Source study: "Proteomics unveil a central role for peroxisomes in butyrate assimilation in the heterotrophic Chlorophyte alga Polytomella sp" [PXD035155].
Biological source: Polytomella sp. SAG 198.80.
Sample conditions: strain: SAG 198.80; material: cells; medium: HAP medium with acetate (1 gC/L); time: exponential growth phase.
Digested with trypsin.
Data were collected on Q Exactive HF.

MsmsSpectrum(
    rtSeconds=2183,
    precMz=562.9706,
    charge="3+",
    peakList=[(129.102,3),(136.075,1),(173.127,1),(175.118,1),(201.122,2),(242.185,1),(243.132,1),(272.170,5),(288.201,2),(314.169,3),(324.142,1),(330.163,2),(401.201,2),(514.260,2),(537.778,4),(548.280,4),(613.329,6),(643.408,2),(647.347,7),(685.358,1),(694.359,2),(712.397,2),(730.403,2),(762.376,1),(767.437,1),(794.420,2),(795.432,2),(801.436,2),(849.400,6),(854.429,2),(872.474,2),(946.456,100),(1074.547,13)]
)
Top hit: VSLEALKPSDVFEPR
Reliability: secure
Elemental formula: C76H123N19O24 | Calculated monoisotopic mass: 1685.8988 Da | Precursor error: -5.2 ppm | Intensity explained: 84% | Bonds covered: 10 of 14 | Neutral mass: 1685.890 Da | Peptide ends: one end was not made by the enzyme | Residues the ladder does not order: S2-L3, E4-L6, F12-E13
Annotation:
internal SL-CO: 173.127
y1: 175.118
internal SL: 201.122
internal LK: 242.185
internal LE: 243.132
y2: 272.170
internal LEA: 314.169
internal SLE: 330.163
internal SLEA: 401.201
y9^2+: 537.778
y4: 548.280
y5: 647.347
y12-H2O^2+: 685.358
y12^2+: 694.359
y6: 762.376
y14^2+: 794.420
y7: 849.400
y8: 946.456
y9: 1074.547